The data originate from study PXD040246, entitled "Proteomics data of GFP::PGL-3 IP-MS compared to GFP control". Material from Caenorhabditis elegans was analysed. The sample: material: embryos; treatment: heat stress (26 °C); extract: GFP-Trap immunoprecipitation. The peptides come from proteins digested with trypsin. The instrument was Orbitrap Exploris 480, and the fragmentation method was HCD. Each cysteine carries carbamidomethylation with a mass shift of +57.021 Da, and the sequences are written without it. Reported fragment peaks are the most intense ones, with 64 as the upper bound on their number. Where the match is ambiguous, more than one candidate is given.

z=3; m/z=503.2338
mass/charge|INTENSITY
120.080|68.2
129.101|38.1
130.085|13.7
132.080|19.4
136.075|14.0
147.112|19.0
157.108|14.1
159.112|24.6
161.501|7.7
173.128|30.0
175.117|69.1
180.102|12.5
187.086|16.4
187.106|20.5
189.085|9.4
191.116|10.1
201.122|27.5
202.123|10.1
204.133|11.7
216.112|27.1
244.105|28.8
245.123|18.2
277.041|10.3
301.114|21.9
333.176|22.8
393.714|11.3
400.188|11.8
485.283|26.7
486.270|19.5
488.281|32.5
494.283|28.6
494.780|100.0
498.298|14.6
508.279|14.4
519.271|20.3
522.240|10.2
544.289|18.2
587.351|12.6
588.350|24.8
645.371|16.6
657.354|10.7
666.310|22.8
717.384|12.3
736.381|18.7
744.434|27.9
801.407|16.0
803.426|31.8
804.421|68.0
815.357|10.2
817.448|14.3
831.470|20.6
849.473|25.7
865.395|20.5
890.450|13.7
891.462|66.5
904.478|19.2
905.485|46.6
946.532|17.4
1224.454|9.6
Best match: GWDQGVAQM[Oxidation]SVGEK
Certainty: 90%
Mods: oxidation on M9
Theoretical neutral mass: 1506.6773 Da
Error: +1.5 ppm
Explained intensity: 16%
Cleavages seen: 6 of 13
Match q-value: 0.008
Neutral mass: 1506.680 Da
Peak identities: 129.101 -> y1-H2O, 244.105 -> b2, 216.112 -> a2, 666.310 -> y6, 333.176 -> y3, 865.395 -> y8, 519.271 -> y5, 147.112 -> y1, 801.407 -> y8-CH4SO, 130.085 -> y1-NH3